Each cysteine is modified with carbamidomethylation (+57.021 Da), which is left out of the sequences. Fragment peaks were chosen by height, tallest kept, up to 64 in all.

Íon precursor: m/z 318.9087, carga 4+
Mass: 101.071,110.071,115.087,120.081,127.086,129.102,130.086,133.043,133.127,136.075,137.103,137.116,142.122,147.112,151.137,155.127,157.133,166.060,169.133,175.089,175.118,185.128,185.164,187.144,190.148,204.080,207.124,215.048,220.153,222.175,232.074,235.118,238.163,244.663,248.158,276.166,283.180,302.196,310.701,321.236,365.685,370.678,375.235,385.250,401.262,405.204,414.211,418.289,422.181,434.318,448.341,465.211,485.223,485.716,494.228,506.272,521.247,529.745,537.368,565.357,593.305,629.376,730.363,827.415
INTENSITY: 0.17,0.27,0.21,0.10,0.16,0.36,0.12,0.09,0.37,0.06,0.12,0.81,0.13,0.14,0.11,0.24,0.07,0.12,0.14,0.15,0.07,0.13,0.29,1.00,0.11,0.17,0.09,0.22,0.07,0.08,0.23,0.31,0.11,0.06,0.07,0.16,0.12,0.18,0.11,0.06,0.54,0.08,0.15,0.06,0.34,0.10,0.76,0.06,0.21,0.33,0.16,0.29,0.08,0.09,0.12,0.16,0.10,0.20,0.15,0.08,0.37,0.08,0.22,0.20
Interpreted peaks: 110.071 (imm(H)); 129.102 (y1-H2O+); 130.086 (y1-NH3+); 133.043 (imm(C(cam))); 147.112 (y1+); 187.144 (a2+); 248.158 (y2+); 365.685 (y6++); 405.204 (y7-H2O++); 414.211 (y7++); 465.211 (y4+); 485.223 (y8-H2O++); 485.716 (y8-NH3++); 494.228 (y8++); 529.745 (y9++); 593.305 (y5+); 730.363 (y6+); 827.415 (y7+)
Matches:
1. TIACPHKGCTK, 99%
Modifications: only the fixed ones
Formula: C52H89N17O16S2
Precursor error: -4.5 ppm
Cleavages seen: 8 of 10
Precursor neutral mass: 1271.606 Da
Residues the ladder does not order: T1-I2, G8-C9

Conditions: This one is from Homo sapiens. Experimental condition: extract: whole proteome; method: triplex SILAC (light/medium/heavy), basic reversed-phase fractionation, Q Exactive; silac mix: light lenalidomide 1 uM, medium lenalidomide 10 uM, heavy DMSO; fraction: 14. Enzyme used for proteolysis: trypsin. Precursor fragmentation: HCD.